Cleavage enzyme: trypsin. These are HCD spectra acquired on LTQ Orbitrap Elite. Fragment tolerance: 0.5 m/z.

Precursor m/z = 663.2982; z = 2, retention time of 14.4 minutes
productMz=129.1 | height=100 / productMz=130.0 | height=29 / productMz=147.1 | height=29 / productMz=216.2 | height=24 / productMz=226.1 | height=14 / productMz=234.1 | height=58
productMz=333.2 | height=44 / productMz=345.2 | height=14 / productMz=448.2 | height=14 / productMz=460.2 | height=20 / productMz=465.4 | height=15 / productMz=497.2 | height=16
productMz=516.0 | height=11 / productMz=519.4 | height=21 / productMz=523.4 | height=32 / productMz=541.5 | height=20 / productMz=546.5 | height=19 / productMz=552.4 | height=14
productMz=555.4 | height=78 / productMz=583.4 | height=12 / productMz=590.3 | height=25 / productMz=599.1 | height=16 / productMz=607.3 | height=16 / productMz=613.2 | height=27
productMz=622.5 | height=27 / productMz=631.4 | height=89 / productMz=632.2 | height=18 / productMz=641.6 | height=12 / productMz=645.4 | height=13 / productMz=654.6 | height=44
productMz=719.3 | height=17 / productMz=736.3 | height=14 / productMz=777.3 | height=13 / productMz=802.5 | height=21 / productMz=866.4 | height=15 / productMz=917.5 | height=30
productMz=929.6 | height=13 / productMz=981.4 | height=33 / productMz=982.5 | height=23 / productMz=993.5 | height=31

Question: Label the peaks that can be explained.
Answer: 129.1 y1-18, 555.4 y10^2, 234.1 y2, 654.6 precursor-18^2, 333.2 y3, 981.4 y9, 993.5 b9, 147.1 y1, 613.2 y11^2, 590.3 y6, 982.5 y9 iso1, 519.4 y5, 460.2 b4, 719.3 y7, 497.2 b9^2, 607.3 b5, 866.4 y8, 448.2 y4, 345.2 b3, 736.3 b6

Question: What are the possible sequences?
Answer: TDKDM(ox)EAADVSK
How sure: 99%
Other possibilities: none in contention

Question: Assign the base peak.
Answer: m/z 129.1 is due to y1-18, that is, the last residue (K), charge 1+ after loss of water.

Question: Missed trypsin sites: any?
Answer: 1 skipped, after K3.

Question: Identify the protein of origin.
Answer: SLH domain-containing protein (Ccel_3398, B8I1Q1, Ruminiclostridium cellulolyticum), residues 77 to 88.

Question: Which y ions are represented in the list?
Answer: y1, y2, y3, y4, y5, y6, y7, y8, y9, y10 and y11.